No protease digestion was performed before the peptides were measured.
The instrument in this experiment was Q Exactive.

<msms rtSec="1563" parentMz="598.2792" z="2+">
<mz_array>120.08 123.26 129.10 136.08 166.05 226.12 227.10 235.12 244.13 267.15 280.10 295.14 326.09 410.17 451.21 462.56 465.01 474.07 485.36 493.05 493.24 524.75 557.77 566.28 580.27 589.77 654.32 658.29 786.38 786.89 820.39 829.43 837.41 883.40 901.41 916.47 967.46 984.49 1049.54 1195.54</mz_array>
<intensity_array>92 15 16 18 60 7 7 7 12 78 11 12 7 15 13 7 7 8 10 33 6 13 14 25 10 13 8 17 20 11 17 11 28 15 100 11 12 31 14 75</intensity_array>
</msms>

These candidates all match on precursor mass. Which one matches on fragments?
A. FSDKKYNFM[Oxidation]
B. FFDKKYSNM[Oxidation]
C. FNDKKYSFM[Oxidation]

B.

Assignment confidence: firm, 99%
Interpreted peaks: 136.08 is Y immonium, 166.05 is y1, 244.13 is DK internal, 267.15 is a2, 280.10 is y2, 295.14 is b2, 410.17 is b3, 451.21 is y7 2+, 493.24 is KYSN internal, 524.75 is y8 2+, 566.28 is p-CH4SO 2+, 589.77 is p-NH3 2+, 658.29 is y5, 786.38 is y6, 829.43 is b6, 837.41 is y7-CH4SO, 883.40 is y7-H2O, 901.41 is y7, 916.47 is b7